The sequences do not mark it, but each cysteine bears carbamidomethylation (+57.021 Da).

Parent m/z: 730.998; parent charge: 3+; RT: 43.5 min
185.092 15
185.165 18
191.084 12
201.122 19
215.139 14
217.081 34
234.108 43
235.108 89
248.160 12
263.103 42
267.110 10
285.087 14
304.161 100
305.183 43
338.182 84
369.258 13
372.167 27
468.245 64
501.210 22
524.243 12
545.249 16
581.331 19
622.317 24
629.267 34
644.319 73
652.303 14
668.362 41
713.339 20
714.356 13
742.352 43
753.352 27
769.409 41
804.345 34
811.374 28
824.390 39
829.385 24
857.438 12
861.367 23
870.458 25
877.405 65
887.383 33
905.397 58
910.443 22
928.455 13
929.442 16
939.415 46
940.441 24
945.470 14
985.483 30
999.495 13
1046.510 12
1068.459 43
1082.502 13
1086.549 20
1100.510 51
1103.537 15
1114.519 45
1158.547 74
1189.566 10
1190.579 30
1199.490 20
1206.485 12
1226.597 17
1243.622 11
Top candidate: VLRCDCTWDDTTSLYGTK
ID confidence: near certain, 99%
Calculated mass: 2189.9722 Da
Explained intensity: 33%
Backbone bonds with an ion: 13 of 17
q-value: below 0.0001
From protein: DM10 domain-containing protein (LMXM_27_0870, E9AYY9)
Residues: 254-271
Precursor neutral mass: 2189.972 Da
Order taken from the database: V1-R3, C4-D5, T17-K18
Peak identities: 185.165 is a2 | 248.160 is y2 | 305.183 is y3 | 369.258 is b3 | 468.245 is y4 | 545.249 is LRCD internal | 581.331 is y5 | 644.319 is b5 | 668.362 is y6 | 769.409 is y7 | 804.345 is b6 | 870.458 is y8 | 877.405 is a7 | 887.383 is b7-H2O | 905.397 is b7 | 985.483 is y9 | 1082.502 is y10-H2O | 1100.510 is y10
Another precursor seems to contribute: DFMEDATQADYR (2+, m/z 731.30): 263.103 is b2 | 338.182 is y2 | 524.243 is y4 | 652.303 is y5 | 753.352 is y6 | 824.390 is y7 | 939.415 is y8 | 1068.459 is y9

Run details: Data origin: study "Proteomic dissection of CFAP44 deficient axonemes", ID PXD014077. Taxon: Leishmania mexicana MHOM/GT/2001/U1103. Conditions of this sample: strain: MHOM/GT/2001/U1103 Cas9 T7; material: flagellar skeletons (axonemes) of promastigotes; genotype: parental (Cas9 T7); extract: detergent- and salt-insoluble flagellar skeleton fraction. The peptides result from digestion with trypsin. Spectra were recorded on Q Exactive using HCD fragmentation.